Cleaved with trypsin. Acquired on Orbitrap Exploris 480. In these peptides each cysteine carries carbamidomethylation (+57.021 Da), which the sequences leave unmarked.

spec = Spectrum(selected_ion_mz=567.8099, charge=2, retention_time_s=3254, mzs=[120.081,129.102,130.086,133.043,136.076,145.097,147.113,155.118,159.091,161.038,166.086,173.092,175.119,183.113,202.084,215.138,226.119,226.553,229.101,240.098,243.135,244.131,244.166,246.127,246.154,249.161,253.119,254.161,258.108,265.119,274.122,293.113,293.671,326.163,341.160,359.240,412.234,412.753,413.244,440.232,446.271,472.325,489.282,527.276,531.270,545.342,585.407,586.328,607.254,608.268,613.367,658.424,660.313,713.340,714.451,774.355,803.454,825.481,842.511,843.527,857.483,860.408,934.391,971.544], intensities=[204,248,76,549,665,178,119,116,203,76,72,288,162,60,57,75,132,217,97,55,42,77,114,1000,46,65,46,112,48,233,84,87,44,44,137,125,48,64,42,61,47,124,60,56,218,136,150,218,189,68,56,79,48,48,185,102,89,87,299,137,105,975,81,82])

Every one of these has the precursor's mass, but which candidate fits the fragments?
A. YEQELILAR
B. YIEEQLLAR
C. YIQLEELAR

A, i.e. YEQELILAR. Matched b and y fragment ions: 9 for A, 5 for B and 4 for C.

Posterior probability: 99%
Peak labels: immonium Y = 136.076, y1 = 175.119, y2 = 246.154, a2 = 265.119, b2 = 293.113, y3 = 359.240, y7-H2O 2+ = 412.753, y7-NH3 2+ = 413.244, y4 = 472.325, y5 = 585.407, y6 = 714.451, y7-NH3 = 825.481, y7 = 842.511, y8 = 971.544